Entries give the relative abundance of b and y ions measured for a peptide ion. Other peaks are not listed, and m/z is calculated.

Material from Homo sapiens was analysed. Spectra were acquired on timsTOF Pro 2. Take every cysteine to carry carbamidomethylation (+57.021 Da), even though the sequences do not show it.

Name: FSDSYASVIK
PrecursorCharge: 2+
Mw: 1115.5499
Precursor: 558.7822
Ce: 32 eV
MZ: [235.108,260.197,359.265,446.297,517.334,600.230,680.398,767.430,882.457,969.489]
rel: [36,18,15,88,100,18,62,49,16,44]
ion: ["b2","y2","y3","y4","y5","b5","y6","y7","y8","y9"]

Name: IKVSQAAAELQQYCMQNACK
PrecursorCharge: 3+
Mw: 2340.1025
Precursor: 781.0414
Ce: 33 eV
MZ: [449.753,601.741,620.282,634.354,665.771,722.312,751.323,769.457,795.901,898.499,911.353,1139.642,1202.475]
rel: [100,33,12,65,30,13,66,70,25,49,48,61,98]
ion: ["b9^2","y9^2","y5","b12^2","y10^2","y11^2","y6","b8","b14^2","b9","y7","b11","y9"]

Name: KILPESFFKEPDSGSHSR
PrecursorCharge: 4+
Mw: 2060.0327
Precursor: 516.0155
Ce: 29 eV
MZ: [399.210,421.691,486.242,543.263,630.295,697.328,745.322,842.375,1219.672]
rel: [72,100,18,48,17,98,60,22,85]
ion: ["y3","y8^2","y4","y5","y6","y12^2","y7","y8","b10"]

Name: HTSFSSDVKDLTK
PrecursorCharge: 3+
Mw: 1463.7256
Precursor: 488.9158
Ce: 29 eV
MZ: [239.114,326.146,352.221,361.245,453.251,473.214,476.271,496.767,604.366,664.341,762.305,818.462,861.374,905.494]
rel: [23,60,55,12,80,29,100,79,43,47,10,26,51,10]
ion: ["b2","b3","y6^2","y3","y8^2","b4","y4","y9^2","y5","y12^2","b7","y7","b8","y8"]

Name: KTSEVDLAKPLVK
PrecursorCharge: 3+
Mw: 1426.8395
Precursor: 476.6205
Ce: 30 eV
MZ: [359.265,446.225,456.318,491.818,584.413,655.450,660.320,773.404,883.561,982.630]
rel: [16,42,67,19,36,16,55,14,100,19]
ion: ["y3","b4","y4","y9^2","y5","y6","b6","b7","y8","y9"]

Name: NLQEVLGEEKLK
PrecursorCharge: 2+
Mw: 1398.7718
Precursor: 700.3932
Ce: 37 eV
MZ: [260.197,356.193,388.292,485.235,517.334,584.304,646.377,697.388,703.398,816.483,915.551,1044.594,1172.652,1285.736]
rel: [27,100,62,33,64,98,74,14,95,74,79,48,56,94]
ion: ["y2","b3","y3","b4","y4","b5","y5","b6","y6","y7","y8","y9","y10","y11"]

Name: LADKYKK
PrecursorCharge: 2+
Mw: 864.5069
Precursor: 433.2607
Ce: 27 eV
MZ: [275.208,428.250,438.271,566.366,591.314,681.393,752.430]
rel: [41,39,100,69,30,37,41]
ion: ["y2","b4","y3","y4","b5","y5","y6"]

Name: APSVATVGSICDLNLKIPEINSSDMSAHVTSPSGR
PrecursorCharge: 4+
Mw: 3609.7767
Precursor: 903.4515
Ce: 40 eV
MZ: [416.225,426.235,456.238,565.275,870.472,936.431,992.973,1113.563,1129.542,1271.630,1532.676]
rel: [85,85,76,32,100,76,73,15,16,45,66]
ion: ["y4","b5","y9^2","y11^2","b17^2","y18^2","y19^2","y21^2","y11","b13","y15"]

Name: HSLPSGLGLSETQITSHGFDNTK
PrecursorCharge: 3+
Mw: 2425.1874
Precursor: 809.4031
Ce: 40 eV
MZ: [225.098,338.182,375.201,409.693,477.230,503.733,522.267,579.289,590.304,624.299,624.304,674.828,681.320,692.373,749.394,818.379,862.478,905.411,949.510,975.489,996.487,1006.459,1045.013,1078.553,1119.543,1247.601,1307.659,1348.649,1564.724]
rel: [100,35,77,46,48,47,49,48,56,43,11,84,64,35,12,26,10,36,10,36,58,64,63,10,10,21,40,22,25]
ion: ["b2","b3","b8^2","y7^2","y4","y9^2","b5","b6","b12^2","y5","y11^2","y12^2","y6","b7","b8","y7","b9","y8","b10","b19^2","y19^2","y9","y20^2","b11","y10","y11","b13","y12","y14"]

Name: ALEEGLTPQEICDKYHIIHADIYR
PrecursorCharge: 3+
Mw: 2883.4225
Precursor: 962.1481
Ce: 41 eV
MZ: [314.171,387.698,443.214,451.266,500.235,569.312,613.319,637.330,714.367,774.389,852.420,887.473,908.962,939.478,999.485,1000.557,1056.027,1086.039,1124.557,1136.563,1137.616,1221.615,1286.137,1350.658,1456.662]
rel: [10,60,27,11,11,46,52,45,22,57,100,57,12,71,11,11,23,90,12,32,10,61,73,11,30]
ion: ["b3","y6^2","b4","y3","b5","y9^2","b6","y5","b7","y6","y13^2","y7","y14^2","b9","b17^2","y8","b18^2","y17^2","b19^2","y18^2","y9","y20^2","y21^2","y22^2","b13"]

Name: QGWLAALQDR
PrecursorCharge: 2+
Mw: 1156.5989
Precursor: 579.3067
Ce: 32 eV
MZ: [372.167,418.204,485.251,531.289,602.326,673.363,786.447,972.526]
rel: [100,55,32,64,12,29,38,25]
ion: ["b3","y3","b4","y4","y5","y6","y7","y8"]

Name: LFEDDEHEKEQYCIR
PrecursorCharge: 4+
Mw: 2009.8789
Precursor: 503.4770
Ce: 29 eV
MZ: [175.119,288.203,448.234,563.271,611.297,620.256,631.801,739.356,753.836,811.349,868.398,996.493,1125.536]
rel: [100,25,83,40,49,49,28,46,95,59,10,53,22]
ion: ["y1","y2","y3","y8^2","y4","b5","y9^2","y5","y11^2","y12^2","y6","y7","y8"]

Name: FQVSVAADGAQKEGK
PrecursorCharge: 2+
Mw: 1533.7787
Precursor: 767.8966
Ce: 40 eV
MZ: [276.134,333.177,375.203,461.272,462.235,561.303,589.330,632.340,717.389,832.416,875.426,903.453,974.490,1073.559,1074.521,1160.591,1259.659,1331.659,1387.718]
rel: [100,29,70,60,60,15,14,34,46,28,61,88,49,67,13,18,11,21,26]
ion: ["b2","y3","b3","y4","b4","b5","y5","b6","y7","y8","b9","y9","y10","y11","b11","y12","y13","b13","y14"]

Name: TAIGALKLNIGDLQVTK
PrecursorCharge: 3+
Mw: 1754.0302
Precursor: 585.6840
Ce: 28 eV
MZ: [248.160,343.198,475.287,584.340,588.372,614.867,655.414,671.409,703.398,706.927,735.438,754.446,760.420,791.980,873.504,882.541,987.547,1100.631,1228.726]
rel: [52,31,32,12,100,57,49,84,61,43,83,29,33,60,30,26,12,42,53]
ion: ["y2","b4","y4","b12^2","y5","y11^2","b7","y12^2","y6","y13^2","y14^2","b15^2","y7","y15^2","y8","b9","y9","y10","y11"]